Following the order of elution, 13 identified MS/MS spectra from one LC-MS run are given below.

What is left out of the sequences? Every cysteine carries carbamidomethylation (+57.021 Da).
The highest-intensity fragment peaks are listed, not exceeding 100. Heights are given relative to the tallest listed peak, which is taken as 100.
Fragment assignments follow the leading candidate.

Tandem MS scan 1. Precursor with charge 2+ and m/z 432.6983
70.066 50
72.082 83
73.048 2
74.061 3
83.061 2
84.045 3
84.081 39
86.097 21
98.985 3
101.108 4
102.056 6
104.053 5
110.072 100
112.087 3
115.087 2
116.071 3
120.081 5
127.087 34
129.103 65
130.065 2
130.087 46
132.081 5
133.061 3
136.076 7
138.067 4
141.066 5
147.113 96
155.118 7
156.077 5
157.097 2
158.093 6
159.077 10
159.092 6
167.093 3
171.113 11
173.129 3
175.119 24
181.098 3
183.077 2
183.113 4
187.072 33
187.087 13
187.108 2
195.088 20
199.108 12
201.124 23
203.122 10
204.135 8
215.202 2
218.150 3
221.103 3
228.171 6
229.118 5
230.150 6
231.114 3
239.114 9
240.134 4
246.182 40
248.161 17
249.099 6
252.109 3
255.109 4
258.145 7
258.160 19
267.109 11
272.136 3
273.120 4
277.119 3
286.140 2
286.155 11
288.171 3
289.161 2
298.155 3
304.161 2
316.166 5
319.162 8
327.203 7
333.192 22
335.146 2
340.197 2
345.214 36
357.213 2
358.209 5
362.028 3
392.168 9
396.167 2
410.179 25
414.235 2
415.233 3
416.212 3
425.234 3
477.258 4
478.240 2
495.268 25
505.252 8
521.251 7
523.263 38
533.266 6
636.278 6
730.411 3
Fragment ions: 175.12 = y1 +R; 289.16 = y2 +N; 521.25 = y4 +TM; 636.28 = y5 +D; 229.12 = b2 +VE; 158.09 = y1-17; 272.14 = y2-17; 201.12 = a2; 72.08 = immonium V; 74.06 = immonium T; 84.05 = immonium E-18; 102.06 = immonium E; 104.05 = immonium M; 112.09 = immonium R-17
Sequences that fit:
1. VEDTMNR (0.90)
Precursor mass error: +1.5 ppm
Intensity explained: 15%
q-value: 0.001

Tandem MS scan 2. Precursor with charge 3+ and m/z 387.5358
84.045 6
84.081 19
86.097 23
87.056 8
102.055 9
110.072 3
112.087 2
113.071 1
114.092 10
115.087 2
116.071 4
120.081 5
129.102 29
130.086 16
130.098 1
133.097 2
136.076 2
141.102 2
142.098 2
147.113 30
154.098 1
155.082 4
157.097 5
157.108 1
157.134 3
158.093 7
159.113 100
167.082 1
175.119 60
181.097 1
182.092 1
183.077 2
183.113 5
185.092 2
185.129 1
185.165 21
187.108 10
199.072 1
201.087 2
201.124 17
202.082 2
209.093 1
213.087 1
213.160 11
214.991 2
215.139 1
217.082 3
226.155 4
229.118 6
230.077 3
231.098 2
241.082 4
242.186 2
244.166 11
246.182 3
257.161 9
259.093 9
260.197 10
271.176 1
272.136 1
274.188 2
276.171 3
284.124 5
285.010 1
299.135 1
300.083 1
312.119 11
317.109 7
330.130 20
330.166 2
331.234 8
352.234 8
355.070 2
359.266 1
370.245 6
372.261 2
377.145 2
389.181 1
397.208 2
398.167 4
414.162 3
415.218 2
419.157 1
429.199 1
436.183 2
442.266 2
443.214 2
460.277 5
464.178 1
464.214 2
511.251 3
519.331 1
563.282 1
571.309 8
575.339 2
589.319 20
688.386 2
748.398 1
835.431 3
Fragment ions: 147.11 = y1 +K; 244.17 = y2 +P; 372.26 = y3 +K; 519.33 = y4 +F; 748.40 = y6 +ND; 835.43 = y7 +S; 229.12 = b2 +VE; 129.10 = y1-18; 130.09 = y1-17; 226.16 = y2-18; 201.12 = a2; 84.05 = immonium E-18; 84.08 = immonium K-17; 87.06 = immonium N; 102.06 = immonium E; 120.08 = immonium F
Sequences that fit:
1. VEPSNDFKPK (0.90)
Precursor mass error: -1.5 ppm
Intensity explained: 25%
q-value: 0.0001

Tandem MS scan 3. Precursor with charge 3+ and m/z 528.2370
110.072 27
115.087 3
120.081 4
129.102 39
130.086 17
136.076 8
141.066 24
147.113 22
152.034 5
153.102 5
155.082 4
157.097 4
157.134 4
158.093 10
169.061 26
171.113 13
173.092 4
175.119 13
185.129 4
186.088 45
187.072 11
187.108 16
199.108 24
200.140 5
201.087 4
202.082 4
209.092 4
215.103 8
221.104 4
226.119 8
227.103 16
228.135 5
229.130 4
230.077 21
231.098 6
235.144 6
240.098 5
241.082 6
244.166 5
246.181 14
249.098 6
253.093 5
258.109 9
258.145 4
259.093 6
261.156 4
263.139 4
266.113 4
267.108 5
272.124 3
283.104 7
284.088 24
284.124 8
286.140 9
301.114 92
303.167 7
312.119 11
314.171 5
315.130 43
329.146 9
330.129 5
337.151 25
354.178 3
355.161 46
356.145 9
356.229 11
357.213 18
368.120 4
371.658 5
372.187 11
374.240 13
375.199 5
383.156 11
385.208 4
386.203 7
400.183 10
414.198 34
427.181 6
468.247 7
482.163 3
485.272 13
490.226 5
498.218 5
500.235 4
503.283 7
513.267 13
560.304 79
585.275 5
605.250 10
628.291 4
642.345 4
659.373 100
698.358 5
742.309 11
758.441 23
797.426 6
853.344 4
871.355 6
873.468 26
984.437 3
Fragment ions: 147.11 = y1 +K; 261.16 = y2 +N; 375.20 = y3 +N; 490.23 = y4 +D; 605.25 = y5 +D; 742.31 = y6 +H; 371.66 = y6^2; 871.36 = y7 +E; 984.44 = y8 +L; 199.11 = b2 +TP; 129.10 = y1-18; 130.09 = y1-17; 853.34 = y7-18; 171.11 = a2; 110.07 = immonium H
Sequences that fit:
1. TPEEAALEHDDNNK (0.90)
Precursor mass error: -1.0 ppm
Intensity explained: 15%
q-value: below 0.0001

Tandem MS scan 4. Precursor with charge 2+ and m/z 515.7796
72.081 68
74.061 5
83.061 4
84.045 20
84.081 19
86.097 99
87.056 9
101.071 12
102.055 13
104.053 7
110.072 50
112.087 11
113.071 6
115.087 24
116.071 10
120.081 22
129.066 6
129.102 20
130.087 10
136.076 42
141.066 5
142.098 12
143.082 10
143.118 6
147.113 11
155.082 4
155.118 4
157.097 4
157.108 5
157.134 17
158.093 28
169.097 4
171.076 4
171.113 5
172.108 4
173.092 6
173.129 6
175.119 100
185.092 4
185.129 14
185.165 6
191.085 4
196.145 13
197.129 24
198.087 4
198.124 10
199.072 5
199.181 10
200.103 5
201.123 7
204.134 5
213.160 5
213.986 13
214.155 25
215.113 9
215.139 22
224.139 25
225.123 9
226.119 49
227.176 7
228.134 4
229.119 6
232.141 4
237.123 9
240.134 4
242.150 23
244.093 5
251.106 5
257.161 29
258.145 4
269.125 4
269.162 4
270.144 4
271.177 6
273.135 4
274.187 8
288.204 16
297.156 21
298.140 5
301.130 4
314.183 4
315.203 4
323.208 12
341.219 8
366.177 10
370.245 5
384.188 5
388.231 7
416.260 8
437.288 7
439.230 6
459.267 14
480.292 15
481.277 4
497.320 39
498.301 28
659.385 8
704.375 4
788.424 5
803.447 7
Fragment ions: 175.12 = y1 +R; 232.14 = y2 +G; 388.23 = y4 +GV; 459.27 = y5 +A; 659.39 = y7 +SL; 788.42 = y8 +E; 157.11 = y1-18; 158.09 = y1-17; 215.11 = y2-17; 314.18 = y3-17; 225.12 = b2-18; 102.06 = a1; 215.14 = a2; 228.13 = AGV internal; 242.15 = LAG internal; 341.22 = LAGV internal; 72.08 = immonium V; 84.05 = immonium E-18; 86.10 = immonium L/I; 112.09 = immonium R-17
Sequences that fit:
1. ELESLAGVGR (0.99)
Precursor mass error: -0.8 ppm
Intensity explained: 34%
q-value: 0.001

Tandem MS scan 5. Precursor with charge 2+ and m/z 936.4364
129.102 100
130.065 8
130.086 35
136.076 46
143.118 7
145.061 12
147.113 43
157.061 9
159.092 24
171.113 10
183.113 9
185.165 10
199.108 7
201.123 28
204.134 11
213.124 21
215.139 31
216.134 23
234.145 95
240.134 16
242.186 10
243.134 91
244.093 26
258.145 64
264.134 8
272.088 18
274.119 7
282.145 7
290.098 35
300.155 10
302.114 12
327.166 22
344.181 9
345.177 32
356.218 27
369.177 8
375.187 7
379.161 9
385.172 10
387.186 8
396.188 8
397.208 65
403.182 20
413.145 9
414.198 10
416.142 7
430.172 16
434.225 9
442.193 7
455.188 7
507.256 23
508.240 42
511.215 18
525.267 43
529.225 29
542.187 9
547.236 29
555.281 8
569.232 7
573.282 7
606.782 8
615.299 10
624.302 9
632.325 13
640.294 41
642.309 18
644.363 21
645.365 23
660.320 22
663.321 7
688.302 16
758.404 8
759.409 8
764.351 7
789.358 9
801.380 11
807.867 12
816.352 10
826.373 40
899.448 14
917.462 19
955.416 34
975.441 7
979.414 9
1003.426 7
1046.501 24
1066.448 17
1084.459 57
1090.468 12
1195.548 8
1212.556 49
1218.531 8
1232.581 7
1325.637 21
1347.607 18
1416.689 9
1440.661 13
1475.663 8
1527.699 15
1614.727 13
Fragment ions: 147.11 = y1 +K; 234.15 = y2 +S; 397.21 = y3 +Y; 525.27 = y4 +Q; 640.29 = y5 +D; 826.37 = y6 +W; 955.42 = y7 +E; 1084.46 = y8 +E; 1212.56 = y9 +K; 606.78 = y9^2; 1325.64 = y10 +L; 663.32 = y10^2; 1440.66 = y11 +D; 1527.70 = y12 +S; 764.35 = y12^2; 1614.73 = y13 +S; 807.87 = y13^2; 145.06 = b2 +SG; 258.15 = b3 +L; 345.18 = b4 +S; 547.24 = b6 +SD; 660.32 = b7 +L; 917.46 = b9 +KE; 1046.50 = b10 +E; 1232.58 = b11 +W; 1347.61 = b12 +D; 1475.66 = b13 +Q; 129.10 = y1-18; 130.09 = y1-17; 216.13 = y2-18; 507.26 = y4-18; 508.24 = y4-17; 1066.45 = y8-18; 240.13 = b3-18; 327.17 = b4-18; 414.20 = b5-18; 529.23 = b6-18; 642.31 = b7-18; 899.45 = b9-18; 632.33 = a7; 143.12 = GL-28 internal; 171.11 = GL internal; 183.11 = LS-18 internal; 201.12 = LS internal; 242.19 = LK internal; 244.09 = DQ internal; 272.09 = SSD-18 internal; 274.12 = WD-28 internal; 290.10 = SSD internal; 302.11 = WD internal; 369.18 = KEE-18 internal; 379.16 = QYS internal; 387.19 = KEE internal; 403.18 = LSSD internal; 430.17 = WDQ internal; 136.08 = immonium Y; 159.09 = immonium W
Sequences that fit:
1. SGLSSDLKEEWDQYSK (0.99)
Precursor mass error: -0.1 ppm
Intensity explained: 73%
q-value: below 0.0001
Another precursor seems to contribute: LEIVTTPNQDNPLTEGK, 2+, precursor 934.98. Ions: 204.13 = y2; 243.13 = b2; 356.22 = b3; 434.23 = y4; 644.36 = y6; 758.40 = y7

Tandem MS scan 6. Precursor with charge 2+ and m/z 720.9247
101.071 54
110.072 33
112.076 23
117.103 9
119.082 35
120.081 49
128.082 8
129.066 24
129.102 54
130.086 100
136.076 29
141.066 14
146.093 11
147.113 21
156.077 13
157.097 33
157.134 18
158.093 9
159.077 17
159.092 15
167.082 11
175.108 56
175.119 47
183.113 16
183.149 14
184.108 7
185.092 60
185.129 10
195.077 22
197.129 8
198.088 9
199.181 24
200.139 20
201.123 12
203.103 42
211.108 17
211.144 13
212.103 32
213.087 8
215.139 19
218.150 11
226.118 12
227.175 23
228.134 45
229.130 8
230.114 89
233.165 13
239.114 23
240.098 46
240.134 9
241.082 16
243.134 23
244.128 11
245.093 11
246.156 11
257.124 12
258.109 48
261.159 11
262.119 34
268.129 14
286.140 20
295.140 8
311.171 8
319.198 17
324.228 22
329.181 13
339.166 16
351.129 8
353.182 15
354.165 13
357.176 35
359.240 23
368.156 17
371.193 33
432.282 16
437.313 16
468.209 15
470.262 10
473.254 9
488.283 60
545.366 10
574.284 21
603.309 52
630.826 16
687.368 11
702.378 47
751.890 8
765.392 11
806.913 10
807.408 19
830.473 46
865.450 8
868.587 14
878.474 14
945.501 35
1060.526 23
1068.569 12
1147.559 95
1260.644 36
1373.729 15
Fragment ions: 147.11 = y1 +K; 218.15 = y2 +A; 319.20 = y3 +T; 432.28 = y4 +I; 545.37 = y5 +I; 868.59 = y8 +PII; 257.12 = b2 +QQ; 129.10 = y1-18; 130.09 = y1-17; 200.14 = y2-18; 201.12 = y2-17; 239.11 = b2-18; 240.10 = b2-17; 368.16 = b3-17; 765.39 = b7-18; 878.47 = b8-18; 101.07 = a1; 229.13 = a2
Sequences that fit:
1. QQQSTPIIIITAK (0.99)
Precursor mass error: +0.0 ppm
Intensity explained: 19%
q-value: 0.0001
Another precursor seems to contribute: TTTQVQELISDDKVDEIAR, 3+, precursor 721.04. Ions: 175.12 = y1; 203.10 = b2; 246.16 = y2; 359.24 = y3; 488.28 = y4; 603.31 = y5; 702.38 = y6; 830.47 = y7; 945.50 = y8; 1060.53 = y9; 1147.56 = y10; 1260.64 = y11; 1373.73 = y12

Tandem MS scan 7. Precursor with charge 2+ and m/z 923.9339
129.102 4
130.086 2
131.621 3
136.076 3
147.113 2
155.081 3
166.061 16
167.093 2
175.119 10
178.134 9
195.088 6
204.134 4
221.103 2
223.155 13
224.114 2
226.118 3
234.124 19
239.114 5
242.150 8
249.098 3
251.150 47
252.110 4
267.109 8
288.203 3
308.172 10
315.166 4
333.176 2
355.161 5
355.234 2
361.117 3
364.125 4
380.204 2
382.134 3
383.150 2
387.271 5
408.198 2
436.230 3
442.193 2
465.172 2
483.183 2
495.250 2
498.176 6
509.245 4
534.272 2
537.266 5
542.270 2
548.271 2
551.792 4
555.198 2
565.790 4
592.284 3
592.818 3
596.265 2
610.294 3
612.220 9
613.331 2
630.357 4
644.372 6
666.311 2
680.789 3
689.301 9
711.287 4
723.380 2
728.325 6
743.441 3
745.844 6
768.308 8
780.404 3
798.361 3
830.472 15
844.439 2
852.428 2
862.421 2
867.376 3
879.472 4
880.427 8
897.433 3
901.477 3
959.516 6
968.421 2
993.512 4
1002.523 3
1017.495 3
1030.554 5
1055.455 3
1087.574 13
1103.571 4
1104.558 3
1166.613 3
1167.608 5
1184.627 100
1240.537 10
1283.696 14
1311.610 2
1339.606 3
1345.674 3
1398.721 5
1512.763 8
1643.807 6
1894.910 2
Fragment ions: 147.11 = y1 +K; 204.13 = y2 +G; 333.18 = y3 +E; 537.27 = y5 +GF; 666.31 = y6 +E; 1017.50 = y9 +HTL; 267.11 = b2 +HE; 382.13 = b3 +D; 483.18 = b4 +T; 596.27 = b5 +L; 129.10 = y1-18; 130.09 = y1-17; 315.17 = y3-18; 862.42 = y8-18; 249.10 = b2-18; 364.13 = b3-18; 465.17 = b4-18; 239.11 = a2
Sequences that fit:
1. HEDTLFSHTLEGFEGK (0.90)
Precursor mass error: -0.1 ppm
Intensity explained: 10%
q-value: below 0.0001

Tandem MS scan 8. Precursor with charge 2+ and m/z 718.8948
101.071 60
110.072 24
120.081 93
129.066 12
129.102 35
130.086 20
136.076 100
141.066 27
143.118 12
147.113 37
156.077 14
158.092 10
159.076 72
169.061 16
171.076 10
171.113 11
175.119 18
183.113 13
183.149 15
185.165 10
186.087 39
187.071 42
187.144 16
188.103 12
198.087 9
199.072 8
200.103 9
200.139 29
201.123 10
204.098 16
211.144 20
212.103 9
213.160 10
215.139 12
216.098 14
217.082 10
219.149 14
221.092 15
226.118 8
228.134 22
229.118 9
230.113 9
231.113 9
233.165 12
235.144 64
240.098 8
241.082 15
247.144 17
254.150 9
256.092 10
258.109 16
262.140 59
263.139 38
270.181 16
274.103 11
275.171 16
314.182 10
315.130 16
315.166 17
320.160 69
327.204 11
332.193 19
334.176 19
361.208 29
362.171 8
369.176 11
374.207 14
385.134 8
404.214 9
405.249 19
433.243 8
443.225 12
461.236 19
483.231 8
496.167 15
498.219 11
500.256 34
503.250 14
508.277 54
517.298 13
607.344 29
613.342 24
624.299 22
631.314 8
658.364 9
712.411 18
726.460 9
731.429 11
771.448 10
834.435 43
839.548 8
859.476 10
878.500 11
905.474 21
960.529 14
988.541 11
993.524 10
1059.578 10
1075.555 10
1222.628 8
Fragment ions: 147.11 = y1 +K; 332.19 = y3 +QG; 461.24 = y4 +E; 624.30 = y5 +Y; 834.44 = y7 +PL; 905.47 = y8 +A; 263.14 = b2 +VY; 320.16 = b3 +G; 433.24 = b4 +L; 129.10 = y1-18; 130.09 = y1-17; 314.18 = y3-18; 315.17 = y3-17; 443.23 = y4-18; 235.14 = a2; 405.25 = a4; 270.18 = GLV internal; 315.13 = EQG internal; 334.18 = YGL internal; 374.21 = PLY internal; 503.25 = PLYE internal; 101.07 = immonium Q; 136.08 = immonium Y
Sequences that fit:
1. VYGLVAPLYEQGK (0.99)
Precursor mass error: +2.7 ppm
Intensity explained: 35%
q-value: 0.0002

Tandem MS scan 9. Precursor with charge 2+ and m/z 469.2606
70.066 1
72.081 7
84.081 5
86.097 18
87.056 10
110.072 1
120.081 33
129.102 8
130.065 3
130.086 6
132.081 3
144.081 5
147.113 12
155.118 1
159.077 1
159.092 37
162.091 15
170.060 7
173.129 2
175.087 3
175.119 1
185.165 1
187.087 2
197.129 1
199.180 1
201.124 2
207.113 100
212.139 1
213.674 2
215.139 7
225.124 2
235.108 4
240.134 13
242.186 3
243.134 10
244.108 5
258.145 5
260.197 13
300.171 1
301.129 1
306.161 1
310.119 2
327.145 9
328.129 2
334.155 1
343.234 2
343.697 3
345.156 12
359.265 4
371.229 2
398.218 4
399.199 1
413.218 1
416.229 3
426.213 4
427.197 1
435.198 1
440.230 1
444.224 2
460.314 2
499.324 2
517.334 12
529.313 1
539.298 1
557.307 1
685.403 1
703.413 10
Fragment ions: 147.11 = y1 +K; 260.20 = y2 +L; 359.27 = y3 +V; 460.31 = y4 +T; 517.33 = y5 +G; 703.41 = y6 +W; 235.11 = b2 +SF; 129.10 = y1-18; 130.09 = y1-17; 242.19 = y2-18; 499.32 = y5-18; 685.40 = y6-18; 343.70 = y6-17^2; 207.11 = a2; 159.08 = GT internal; 173.13 = TV-28 internal; 201.12 = TV internal; 240.13 = GTV-18 internal; 244.11 = WG internal; 258.15 = GTV internal; 306.16 = FW-28 internal; 327.15 = WGT-18 internal; 334.16 = FW internal; 345.16 = WGT internal; 371.23 = GTVL internal; 444.22 = WGTV internal; 72.08 = immonium V; 84.08 = immonium K-17; 86.10 = immonium L/I; 120.08 = immonium F; 159.09 = immonium W
Sequences that fit:
1. SFWGTVLK (0.99)
Precursor mass error: -0.3 ppm
Intensity explained: 76%
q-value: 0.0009

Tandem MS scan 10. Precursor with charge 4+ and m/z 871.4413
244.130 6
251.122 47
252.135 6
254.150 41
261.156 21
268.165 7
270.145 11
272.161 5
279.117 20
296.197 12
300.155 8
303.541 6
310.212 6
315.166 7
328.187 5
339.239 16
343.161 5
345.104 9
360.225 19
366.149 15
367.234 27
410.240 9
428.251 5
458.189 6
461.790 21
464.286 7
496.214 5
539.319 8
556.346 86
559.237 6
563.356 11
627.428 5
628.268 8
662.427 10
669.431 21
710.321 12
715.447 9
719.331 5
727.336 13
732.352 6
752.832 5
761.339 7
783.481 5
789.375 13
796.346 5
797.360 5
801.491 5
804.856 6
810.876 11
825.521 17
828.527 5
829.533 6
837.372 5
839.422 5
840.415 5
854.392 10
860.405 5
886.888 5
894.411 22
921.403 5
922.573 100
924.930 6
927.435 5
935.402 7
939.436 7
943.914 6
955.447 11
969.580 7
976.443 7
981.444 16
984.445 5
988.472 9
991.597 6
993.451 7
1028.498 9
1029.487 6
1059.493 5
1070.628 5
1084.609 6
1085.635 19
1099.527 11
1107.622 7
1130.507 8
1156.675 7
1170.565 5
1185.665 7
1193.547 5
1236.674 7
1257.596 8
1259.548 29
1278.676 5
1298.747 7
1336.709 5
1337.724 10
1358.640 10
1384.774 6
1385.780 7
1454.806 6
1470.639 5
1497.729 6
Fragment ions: 261.16 = y2 +NK; 360.23 = y3 +V; 556.35 = y5 +PV; 669.43 = y6 +L; 825.52 = y8 +GV; 922.57 = y9 +P; 461.79 = y9^2; 1085.64 = y10 +Y; 1156.68 = y11 +A; 1384.77 = y13 +DL; 279.12 = b2 +MF; 366.15 = b3 +S; 1130.51 = b11; 1259.55 = b12 +E; 1470.64 = b14 +PN; 886.89 = b17^2 +SNT; 943.91 = b18^2 +N; 993.45 = b19^2 +V; 244.13 = y2-17; 539.32 = y5-17; 837.37 = b8-18; 984.45 = b9-18; 935.40 = b18-17^2; 251.12 = a2; 254.15 = PGV internal; 296.20 = PVV internal; 300.16 = DLA internal; 310.21 = VLP internal; 315.17 = TNV internal; 328.19 = VID internal; 367.23 = PGVL internal; 410.24 = PVVN internal; 428.25 = TNVI internal; 464.29 = PGVLP internal; 563.36 = PGVLPV internal; 628.27 = PNSNTN internal; 1385.78 = y13 iso1
Sequences that fit:
1. MFSPSPAHFGAEPNSNTNVIDLAYPGVLPVVNK (0.99)
Precursor mass error: +0.6 ppm
Intensity explained: 58%
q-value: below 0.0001
Another precursor seems to contribute: M[Oxidation]PCTEDYLSLILNR, 2+, precursor 870.92. Ions: 715.45 = y6; 828.53 = y7; 991.60 = y8; 1336.71 = y11

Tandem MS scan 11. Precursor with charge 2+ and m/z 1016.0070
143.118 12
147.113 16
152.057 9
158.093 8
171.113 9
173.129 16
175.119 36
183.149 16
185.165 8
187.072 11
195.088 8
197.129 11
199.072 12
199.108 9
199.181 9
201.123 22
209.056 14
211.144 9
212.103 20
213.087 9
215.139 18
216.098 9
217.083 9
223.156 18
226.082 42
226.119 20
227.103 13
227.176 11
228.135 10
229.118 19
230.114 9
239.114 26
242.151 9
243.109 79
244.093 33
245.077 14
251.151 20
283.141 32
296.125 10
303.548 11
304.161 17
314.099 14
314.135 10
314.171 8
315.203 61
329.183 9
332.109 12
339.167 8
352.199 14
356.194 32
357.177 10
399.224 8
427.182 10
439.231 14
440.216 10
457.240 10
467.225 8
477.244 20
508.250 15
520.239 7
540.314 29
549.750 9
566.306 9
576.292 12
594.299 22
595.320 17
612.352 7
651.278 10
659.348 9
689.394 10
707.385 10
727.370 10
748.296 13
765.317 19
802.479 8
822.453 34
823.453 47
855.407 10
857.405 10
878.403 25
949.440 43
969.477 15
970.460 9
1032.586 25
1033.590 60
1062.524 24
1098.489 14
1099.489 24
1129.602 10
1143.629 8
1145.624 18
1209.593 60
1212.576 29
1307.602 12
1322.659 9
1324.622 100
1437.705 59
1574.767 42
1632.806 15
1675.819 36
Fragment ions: 175.12 = y1 +R; 304.16 = y2 +E; 520.24 = y4 +SE; 651.28 = y5 +M; 765.32 = y6 +N; 878.40 = y7 +I; 949.44 = y8 +A; 1062.52 = y9 +L; 1209.59 = y10 +F; 1324.62 = y11 +D; 1437.71 = y12 +I; 1574.77 = y13 +H; 1675.82 = y14 +T; 243.11 = b2 +NQ; 356.19 = b3 +I; 457.24 = b4 +T; 594.30 = b5 +H; 707.39 = b6 +I; 969.48 = b8 +DF; 158.09 = y1-17; 748.30 = y6-17; 1307.60 = y11-17; 226.08 = b2-17; 339.17 = b3-17; 439.23 = b4-18; 440.22 = b4-17; 576.29 = b5-18; 566.31 = a5; 197.13 = IT-18 internal; 199.07 = SE-18 internal; 201.12 = ID-28 internal; 215.14 = IT internal; 217.08 = SE internal; 223.16 = HI-28 internal; 228.14 = IN internal; 229.12 = ID internal; 239.11 = TH internal; 242.15 = QI internal; 251.15 = HI internal; 352.20 = ITH internal; 467.23 = THID internal
Sequences that fit:
1. NQITHIDFLAINMSEER (0.99)
Precursor mass error: +5.1 ppm
Intensity explained: 51%
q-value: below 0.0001

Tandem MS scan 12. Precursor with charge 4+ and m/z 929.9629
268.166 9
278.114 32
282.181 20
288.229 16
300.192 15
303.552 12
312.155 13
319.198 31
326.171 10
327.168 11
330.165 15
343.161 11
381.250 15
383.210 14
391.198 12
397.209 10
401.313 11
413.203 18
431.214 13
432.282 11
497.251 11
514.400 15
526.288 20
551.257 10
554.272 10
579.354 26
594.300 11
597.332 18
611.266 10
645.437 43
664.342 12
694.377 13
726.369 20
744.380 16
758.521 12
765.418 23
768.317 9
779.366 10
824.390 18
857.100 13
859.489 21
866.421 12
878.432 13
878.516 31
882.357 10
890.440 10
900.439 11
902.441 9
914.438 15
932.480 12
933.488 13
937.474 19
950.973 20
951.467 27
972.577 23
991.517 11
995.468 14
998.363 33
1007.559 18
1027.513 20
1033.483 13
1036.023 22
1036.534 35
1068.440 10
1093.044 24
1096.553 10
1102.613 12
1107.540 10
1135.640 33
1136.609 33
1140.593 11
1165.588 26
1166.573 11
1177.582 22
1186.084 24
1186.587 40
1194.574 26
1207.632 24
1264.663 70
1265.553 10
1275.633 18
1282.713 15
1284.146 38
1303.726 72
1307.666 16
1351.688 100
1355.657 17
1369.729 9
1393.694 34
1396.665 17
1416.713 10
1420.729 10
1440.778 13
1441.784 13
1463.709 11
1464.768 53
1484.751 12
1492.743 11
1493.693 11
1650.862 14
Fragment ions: 319.20 = y3 +TAK; 432.28 = y4 +L; 579.35 = y5 +F; 694.38 = y6 +D; 765.42 = y7 +A; 383.21 = y7^2; 1303.73 = y12; 1440.78 = y13 +H; 900.44 = y16^2 +DED; 950.97 = y17^2 +T; 1036.02 = y19^2 +GL; 1093.04 = y20^2 +N; 1186.08 = y21^2 +W; 1284.15 = y23^2 +PV; 937.47 = y26^3 +SGV; 330.17 = b3 +TVE; 431.21 = b4 +T; 744.38 = b7 +LAE; 1027.51 = y19-17^2; 1177.58 = y21-17^2; 1275.63 = y23-17^2; 312.16 = b3-18; 413.20 = b4-18; 526.29 = b5-18; 597.33 = b6-18; 726.37 = b7-18; 1033.48 = b10-18; 327.17 = PTQ internal; 497.25 = PVWN internal; 554.27 = PVWNG internal; 951.47 = y17^2 iso1; 1036.53 = y19^2 iso1; 1186.59 = y21^2 iso1; 1441.78 = y13 iso1
Sequences that fit:
1. TVETLAEYSGVPVWNGLTDEDHPTQVLADFLTAK (0.99)
Precursor mass error: -0.9 ppm
Intensity explained: 37%
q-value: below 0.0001

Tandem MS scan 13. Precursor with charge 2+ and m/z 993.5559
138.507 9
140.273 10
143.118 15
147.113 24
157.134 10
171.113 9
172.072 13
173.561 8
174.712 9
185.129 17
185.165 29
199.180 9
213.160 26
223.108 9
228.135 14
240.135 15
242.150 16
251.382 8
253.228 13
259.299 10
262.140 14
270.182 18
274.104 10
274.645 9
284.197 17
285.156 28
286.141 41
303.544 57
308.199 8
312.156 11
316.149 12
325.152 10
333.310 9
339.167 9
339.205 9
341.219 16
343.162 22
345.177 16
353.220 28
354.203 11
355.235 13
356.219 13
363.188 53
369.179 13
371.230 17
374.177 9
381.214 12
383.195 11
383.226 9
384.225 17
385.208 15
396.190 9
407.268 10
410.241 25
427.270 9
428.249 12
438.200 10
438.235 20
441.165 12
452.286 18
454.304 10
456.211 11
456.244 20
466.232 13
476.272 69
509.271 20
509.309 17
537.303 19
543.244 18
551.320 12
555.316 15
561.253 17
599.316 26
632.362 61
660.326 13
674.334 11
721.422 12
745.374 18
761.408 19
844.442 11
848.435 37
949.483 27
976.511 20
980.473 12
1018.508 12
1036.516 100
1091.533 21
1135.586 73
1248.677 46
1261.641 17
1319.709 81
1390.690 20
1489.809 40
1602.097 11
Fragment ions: 147.11 = y1 +K; 262.14 = y2 +D; 363.19 = y3 +T; 476.27 = y4 +I; 632.36 = y6 +GV; 761.41 = y7 +E; 848.44 = y8 +S; 949.48 = y9 +T; 1036.52 = y10 +S; 1135.59 = y11 +V; 1248.68 = y12 +L; 1319.71 = y13 +A; 1489.81 = y15 +GI; 213.16 = b2 +VL; 384.23 = b4 +NG; 345.18 = y3-18; 1018.51 = y10-18; 537.30 = b6-17; 721.42 = b8-17; 185.17 = a2; 143.12 = GL-28 internal; 157.13 = IA-28 internal; 171.11 = GL internal; 172.07 = NG internal; 185.13 = IA internal; 228.14 = LN internal; 242.15 = GIA internal; 270.18 = GVI internal; 274.10 = SEG internal; 284.20 = LGI internal; 285.16 = LNG internal; 286.14 = EGV internal; 341.22 = GLGI internal; 355.24 = LGIA internal; 371.23 = ALVS internal
Sequences that fit:
1. VLNGLGIALVSTSEGVITDK (0.99)
Precursor mass error: -3.6 ppm
Intensity explained: 55%
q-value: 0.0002

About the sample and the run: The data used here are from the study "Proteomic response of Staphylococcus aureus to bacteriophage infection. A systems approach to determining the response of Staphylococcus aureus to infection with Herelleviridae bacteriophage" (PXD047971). The sample derives from Staphylococcus aureus. The study asks how a phage-resistant clinical Staphylococcus aureus strain of sequence type 239 responds to infection with a Herelleviridae phage. Exponential cultures were either infected with phage vB_SauM-515A1 at MOI 10 or left uninfected for 30 min, in three biological replicates, and analysed by proteomics alongside transcriptomics. The sample: strain: SA191REV (sequence type 239); material: cells; medium: LB. The sample was digested using trypsin. Acquisition was done on Q Exactive HF.